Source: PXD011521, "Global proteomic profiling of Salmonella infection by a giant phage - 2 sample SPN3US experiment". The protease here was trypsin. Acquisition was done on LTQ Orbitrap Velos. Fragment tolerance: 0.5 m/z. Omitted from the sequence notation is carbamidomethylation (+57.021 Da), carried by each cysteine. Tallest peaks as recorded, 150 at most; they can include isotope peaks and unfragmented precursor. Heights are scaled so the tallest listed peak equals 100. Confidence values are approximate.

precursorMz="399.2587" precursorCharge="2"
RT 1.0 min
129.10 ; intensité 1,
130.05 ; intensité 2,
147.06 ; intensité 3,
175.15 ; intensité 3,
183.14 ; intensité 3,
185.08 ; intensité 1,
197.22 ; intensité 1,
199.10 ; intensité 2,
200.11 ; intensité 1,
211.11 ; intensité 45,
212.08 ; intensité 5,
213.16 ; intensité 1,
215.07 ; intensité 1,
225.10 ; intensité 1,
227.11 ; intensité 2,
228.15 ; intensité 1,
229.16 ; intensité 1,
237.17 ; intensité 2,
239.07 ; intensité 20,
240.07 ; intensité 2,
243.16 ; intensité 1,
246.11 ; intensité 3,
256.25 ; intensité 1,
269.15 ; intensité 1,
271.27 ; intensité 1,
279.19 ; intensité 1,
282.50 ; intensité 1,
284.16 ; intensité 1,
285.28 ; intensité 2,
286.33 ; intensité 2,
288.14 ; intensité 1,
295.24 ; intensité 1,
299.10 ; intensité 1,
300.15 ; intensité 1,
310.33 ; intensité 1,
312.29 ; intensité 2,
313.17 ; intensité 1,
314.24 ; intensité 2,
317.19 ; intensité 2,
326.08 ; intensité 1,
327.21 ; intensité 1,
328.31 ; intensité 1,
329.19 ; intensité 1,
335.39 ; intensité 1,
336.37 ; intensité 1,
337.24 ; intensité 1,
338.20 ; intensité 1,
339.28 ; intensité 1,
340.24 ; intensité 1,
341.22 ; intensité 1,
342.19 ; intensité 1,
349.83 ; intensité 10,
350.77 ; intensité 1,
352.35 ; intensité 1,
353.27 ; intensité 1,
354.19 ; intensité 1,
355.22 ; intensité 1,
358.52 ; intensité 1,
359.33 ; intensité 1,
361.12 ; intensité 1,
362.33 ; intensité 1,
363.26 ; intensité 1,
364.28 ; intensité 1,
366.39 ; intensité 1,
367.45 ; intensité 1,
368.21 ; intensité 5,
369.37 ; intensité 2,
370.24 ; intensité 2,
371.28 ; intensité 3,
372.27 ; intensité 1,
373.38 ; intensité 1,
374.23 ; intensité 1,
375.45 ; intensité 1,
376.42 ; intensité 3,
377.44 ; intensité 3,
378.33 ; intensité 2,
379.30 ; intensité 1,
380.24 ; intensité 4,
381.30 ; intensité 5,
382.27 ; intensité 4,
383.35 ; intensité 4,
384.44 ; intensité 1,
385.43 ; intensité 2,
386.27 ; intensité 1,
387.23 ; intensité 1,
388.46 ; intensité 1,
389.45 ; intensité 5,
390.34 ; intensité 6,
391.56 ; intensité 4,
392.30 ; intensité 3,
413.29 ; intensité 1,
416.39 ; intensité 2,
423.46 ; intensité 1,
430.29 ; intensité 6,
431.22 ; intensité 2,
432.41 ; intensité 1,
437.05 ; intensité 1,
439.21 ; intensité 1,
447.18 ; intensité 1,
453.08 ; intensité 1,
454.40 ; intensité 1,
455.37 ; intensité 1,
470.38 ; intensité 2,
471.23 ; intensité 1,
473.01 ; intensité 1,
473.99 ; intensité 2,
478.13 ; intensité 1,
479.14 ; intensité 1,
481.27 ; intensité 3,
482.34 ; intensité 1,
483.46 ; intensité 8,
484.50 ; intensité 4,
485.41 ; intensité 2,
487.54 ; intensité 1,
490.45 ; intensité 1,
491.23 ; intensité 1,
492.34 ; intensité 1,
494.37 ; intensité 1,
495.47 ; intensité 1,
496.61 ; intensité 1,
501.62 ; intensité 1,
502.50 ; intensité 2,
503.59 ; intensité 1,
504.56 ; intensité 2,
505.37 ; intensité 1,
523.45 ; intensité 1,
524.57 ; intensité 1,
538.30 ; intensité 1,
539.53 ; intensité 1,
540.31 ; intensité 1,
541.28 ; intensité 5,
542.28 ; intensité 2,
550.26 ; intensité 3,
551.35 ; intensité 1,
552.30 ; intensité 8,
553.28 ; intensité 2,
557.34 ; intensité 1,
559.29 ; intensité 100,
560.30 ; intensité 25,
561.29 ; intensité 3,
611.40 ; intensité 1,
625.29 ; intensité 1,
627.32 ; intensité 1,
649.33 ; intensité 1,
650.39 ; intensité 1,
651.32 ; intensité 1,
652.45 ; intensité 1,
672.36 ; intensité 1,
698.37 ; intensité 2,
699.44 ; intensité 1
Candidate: [Delta:H(2)C(2)]-VIEIAVK, 50%
Precursor neutral mass: 796.503 Da
Fragment annotation: 147.06 = y1, 211.11 = a2, 239.07 = b2, 246.11 = y2, 317.19 = y3, 368.21 = b3, 369.37 = b3 M+1, 430.29 = y4, 431.22 = y4 M+1, 481.27 = b4, 482.34 = b4 M+1, 541.28 = y5-H2O, 542.28 = y5-H2O M+1, 552.30 = b5, 553.28 = b5 M+1, 559.29 = y5, 560.30 = y5 M+1